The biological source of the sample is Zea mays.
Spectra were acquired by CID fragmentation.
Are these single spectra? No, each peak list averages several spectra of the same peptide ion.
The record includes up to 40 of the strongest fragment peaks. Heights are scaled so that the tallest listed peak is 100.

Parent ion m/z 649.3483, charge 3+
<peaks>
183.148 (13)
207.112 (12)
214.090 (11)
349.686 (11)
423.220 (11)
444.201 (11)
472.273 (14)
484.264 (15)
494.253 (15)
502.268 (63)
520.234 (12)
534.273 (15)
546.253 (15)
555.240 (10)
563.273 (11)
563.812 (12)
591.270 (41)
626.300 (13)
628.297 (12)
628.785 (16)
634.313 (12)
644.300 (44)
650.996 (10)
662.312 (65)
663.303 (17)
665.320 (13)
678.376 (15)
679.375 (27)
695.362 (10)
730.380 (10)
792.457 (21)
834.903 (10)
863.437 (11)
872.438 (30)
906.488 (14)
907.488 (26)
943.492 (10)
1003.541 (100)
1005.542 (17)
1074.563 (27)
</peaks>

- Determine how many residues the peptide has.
  19 amino acid residues.

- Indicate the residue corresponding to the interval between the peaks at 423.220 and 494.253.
  Gap: 71.033 | Match: alanine (A) | Residue mass: 71.037

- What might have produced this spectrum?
  SIM(+15.99)TAAAPLAPDLLAAFEK - confident, 99%

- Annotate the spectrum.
  y3: 423.220
y4: 494.253
y6: 678.376
y8: 906.488
y9: 1003.541
y9^2+: 502.268
y10: 1074.563
b5: 520.234
b6: 591.270
b7: 662.312
b9: 872.438
b10: 943.492
b7-18: 644.300
b8-64: 695.362
a6: 563.273
a7: 634.313